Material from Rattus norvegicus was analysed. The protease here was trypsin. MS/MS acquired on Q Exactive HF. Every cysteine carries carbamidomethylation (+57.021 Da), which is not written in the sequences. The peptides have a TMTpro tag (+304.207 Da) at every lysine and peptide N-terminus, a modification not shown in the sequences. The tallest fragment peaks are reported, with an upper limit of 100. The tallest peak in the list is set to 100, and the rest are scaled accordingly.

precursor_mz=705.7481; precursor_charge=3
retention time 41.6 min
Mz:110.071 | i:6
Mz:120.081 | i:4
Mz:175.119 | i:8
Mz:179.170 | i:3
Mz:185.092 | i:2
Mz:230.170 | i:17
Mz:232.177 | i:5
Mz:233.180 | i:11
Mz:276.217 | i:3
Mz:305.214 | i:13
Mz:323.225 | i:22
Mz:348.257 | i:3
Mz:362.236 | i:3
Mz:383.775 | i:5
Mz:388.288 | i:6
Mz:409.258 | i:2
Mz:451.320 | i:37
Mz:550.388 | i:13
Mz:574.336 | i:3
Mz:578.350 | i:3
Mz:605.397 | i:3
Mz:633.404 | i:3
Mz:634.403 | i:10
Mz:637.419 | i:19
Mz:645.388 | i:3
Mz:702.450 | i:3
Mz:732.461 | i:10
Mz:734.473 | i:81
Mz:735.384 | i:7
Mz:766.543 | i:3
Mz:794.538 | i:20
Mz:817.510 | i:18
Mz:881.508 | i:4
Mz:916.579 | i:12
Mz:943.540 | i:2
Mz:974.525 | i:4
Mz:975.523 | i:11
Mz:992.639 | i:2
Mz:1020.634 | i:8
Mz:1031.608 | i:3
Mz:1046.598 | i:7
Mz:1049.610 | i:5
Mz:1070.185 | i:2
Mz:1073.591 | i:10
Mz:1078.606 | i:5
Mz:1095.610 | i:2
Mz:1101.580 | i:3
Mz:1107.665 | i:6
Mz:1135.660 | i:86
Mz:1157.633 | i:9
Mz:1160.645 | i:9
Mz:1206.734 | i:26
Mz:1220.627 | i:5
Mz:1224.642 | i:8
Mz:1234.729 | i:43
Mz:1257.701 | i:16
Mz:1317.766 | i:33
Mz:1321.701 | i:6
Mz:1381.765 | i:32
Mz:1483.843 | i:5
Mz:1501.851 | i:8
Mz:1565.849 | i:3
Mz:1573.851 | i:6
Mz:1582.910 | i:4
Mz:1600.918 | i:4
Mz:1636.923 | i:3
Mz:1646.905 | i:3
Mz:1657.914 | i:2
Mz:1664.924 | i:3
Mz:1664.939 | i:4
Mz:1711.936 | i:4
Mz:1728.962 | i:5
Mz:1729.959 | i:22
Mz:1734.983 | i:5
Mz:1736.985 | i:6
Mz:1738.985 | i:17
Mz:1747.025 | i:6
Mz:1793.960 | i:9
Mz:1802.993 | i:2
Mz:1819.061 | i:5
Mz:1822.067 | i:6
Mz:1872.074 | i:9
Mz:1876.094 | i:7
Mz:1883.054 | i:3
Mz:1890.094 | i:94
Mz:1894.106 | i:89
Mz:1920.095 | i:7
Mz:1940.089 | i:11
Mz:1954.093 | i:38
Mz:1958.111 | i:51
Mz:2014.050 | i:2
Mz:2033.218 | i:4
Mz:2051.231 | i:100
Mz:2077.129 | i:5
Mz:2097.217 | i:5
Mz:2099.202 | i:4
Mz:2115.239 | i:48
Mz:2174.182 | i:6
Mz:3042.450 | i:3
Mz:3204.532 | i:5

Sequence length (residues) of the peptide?
Length: 11 residues.

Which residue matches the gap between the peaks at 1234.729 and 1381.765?
Gap 147.036: methionine (M) with oxidation, residue mass 147.035.

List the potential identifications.
#1 GKPEDVM[Oxidation]PSVK (prob. 99%)

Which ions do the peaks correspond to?
b5 1135.660; y4 734.473; parent 2115.239; b6 1234.729; y1 451.320; b7-CH4SO 1317.766; b7 1381.765; a6 1206.734; b2 794.538; y3 637.419; y5-CH4SO 817.510; y9-CH4SO 1257.701; y2 550.388; cleaved tag 305.214; y6-CH4SO 916.579; y8-CH4SO 1160.645; y8 1224.642; b4 1020.634; b9-CH4SO 1501.851; y9 1321.701; a5 1107.665; y10-NH3 1736.985; y5 881.508; b10-CH4SO 1600.918; b1 362.236; a2 766.543; b9 1565.849; y7-CH4SO 1031.608; b10 1664.924; b10-H2O 1646.905; a10 1636.923; y7 1095.610; a4 992.639